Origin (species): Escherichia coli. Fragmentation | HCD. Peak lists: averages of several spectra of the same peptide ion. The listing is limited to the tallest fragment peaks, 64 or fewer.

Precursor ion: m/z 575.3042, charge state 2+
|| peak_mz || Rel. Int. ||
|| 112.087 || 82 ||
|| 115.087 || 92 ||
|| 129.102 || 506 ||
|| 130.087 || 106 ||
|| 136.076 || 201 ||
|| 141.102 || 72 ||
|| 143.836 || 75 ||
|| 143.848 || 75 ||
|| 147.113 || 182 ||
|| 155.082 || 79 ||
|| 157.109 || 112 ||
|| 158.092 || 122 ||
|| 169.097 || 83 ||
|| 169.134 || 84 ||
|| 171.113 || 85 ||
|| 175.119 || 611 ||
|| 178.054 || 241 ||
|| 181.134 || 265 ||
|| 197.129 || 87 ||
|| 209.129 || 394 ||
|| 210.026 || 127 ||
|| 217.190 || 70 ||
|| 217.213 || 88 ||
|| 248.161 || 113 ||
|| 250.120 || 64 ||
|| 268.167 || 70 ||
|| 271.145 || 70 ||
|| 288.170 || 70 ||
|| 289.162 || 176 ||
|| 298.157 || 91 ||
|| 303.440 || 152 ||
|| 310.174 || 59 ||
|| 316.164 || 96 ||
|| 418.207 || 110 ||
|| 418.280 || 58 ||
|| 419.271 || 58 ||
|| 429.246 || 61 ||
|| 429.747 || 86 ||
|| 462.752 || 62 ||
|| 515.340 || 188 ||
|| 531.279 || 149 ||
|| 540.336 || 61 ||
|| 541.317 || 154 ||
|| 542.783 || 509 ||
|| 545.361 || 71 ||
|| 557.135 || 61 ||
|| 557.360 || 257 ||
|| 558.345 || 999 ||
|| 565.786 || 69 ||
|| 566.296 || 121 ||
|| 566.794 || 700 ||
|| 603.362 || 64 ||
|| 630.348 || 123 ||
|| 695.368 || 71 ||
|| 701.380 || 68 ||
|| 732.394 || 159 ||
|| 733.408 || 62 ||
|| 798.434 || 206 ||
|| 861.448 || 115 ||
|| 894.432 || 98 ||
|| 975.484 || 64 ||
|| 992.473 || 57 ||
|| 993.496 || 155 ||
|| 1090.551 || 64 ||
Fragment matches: 175.119 (y1 +R); 289.162 (y3 +GG); 418.207 (y4 +E); 894.432 (y8); 993.496 (y9 +V); 603.362 (b5); 861.448 (b7 +EE); 975.484 (b9 +GG); 157.109 (y1-H2O); 158.092 (y1-NH3); 566.296 (precursor-H2O²⁺); 566.794 (precursor-NH3²⁺); 112.087 (R-NH3 immonium); 136.076 (Y immonium)
Proposed sequence: RVYLAEEGGR
Match probability: 0.99
Modified residues: none | Molecular formula: C49H80N16O16 | Calculated monoisotopic mass: 1148.5938 Da | Matched intensity: 28% | Source protein: Protease 7 (ompT, P09169) | Residues the ladder does not order: Y3-A5